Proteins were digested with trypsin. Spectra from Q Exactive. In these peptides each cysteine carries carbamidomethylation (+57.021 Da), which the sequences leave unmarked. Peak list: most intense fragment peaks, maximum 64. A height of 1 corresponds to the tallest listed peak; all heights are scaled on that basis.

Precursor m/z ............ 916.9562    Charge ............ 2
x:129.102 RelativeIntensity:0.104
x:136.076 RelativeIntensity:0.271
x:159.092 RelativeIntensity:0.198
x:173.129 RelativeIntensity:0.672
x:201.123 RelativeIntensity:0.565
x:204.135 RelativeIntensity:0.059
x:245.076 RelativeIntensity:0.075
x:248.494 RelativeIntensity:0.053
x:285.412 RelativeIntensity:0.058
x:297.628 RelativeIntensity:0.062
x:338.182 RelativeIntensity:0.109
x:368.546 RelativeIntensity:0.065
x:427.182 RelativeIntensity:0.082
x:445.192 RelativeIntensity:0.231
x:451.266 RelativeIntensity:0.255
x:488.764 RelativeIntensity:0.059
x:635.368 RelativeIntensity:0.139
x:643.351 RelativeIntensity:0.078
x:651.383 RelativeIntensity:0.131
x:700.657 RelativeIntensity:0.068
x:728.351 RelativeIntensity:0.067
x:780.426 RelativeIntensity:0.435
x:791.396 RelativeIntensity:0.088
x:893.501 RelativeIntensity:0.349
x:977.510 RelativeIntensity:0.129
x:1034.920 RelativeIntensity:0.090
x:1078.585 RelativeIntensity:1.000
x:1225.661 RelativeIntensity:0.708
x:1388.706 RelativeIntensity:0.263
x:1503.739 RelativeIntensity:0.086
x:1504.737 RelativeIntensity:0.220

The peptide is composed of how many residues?
15 residues.

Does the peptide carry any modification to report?
No modifications to list.

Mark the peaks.
136.076 → imm(Y)
173.129 → a2
201.123 → b2
245.076 → internal ED
338.182 → y2
427.182 → b4-H2O
445.192 → b4
451.266 → y3
651.383 → y5
780.426 → y6
893.501 → y7
1078.585 → y9
1225.661 → y10
1388.706 → y11
1503.739 → y12

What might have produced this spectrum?
SIEDYFGQIESLLYR
ID confidence: 99%
Not ruled out: none

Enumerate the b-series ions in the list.
b2 and b4.

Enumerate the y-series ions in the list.
y2, y3, y5, y6, y7, y9, y10, y11 and y12.